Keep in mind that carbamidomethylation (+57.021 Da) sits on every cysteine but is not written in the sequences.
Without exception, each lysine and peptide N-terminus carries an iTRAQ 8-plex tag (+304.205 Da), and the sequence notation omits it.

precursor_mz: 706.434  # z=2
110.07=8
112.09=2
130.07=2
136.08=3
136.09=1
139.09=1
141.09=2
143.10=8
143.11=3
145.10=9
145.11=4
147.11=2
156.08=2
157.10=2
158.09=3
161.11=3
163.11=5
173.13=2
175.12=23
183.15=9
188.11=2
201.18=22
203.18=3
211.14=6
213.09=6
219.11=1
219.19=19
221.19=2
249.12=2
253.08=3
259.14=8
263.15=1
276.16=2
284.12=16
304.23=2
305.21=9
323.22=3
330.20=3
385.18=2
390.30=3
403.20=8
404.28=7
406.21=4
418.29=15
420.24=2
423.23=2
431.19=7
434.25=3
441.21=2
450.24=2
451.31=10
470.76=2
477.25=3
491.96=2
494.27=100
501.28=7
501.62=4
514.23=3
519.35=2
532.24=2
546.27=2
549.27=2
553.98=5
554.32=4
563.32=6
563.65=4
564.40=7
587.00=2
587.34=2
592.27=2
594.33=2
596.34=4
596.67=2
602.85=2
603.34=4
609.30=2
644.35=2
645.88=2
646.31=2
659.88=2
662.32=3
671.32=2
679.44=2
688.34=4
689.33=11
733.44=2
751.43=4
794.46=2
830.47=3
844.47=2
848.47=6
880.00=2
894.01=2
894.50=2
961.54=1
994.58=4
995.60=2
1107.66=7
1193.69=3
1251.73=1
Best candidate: ISLDDLK
Estimated confidence: 0.85
Could also be: something unlisted - 0.15
Modified residues: only the fixed ones
Molecular formula: C49[13C]14H110N14[15N]2O19
Backbone bonds with an ion: 5 of 6
Protein: Dynein regulatory complex protein 10 (C7M84_013836, A0A3R7PE85)
Position in protein: 171-177
Species: Penaeus vannamei
Peak identities: {"305.21": "cleaved tag", "390.30": "a1", "418.29": "b1", "451.31": "y1", "564.40": "y2", "679.44": "y3", "733.44": "b4", "794.46": "y4", "848.47": "b5", "961.54": "b6", "994.58": "y6"}

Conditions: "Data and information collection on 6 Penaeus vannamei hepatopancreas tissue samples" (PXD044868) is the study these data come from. Taxonomy: Penaeus vannamei. Sample conditions: material: hepatopancreas; treatment: white spot syndrome virus infection; time: 12 h post infection. Peptides were produced with trypsin as the protease. Measured on Q Exactive HF.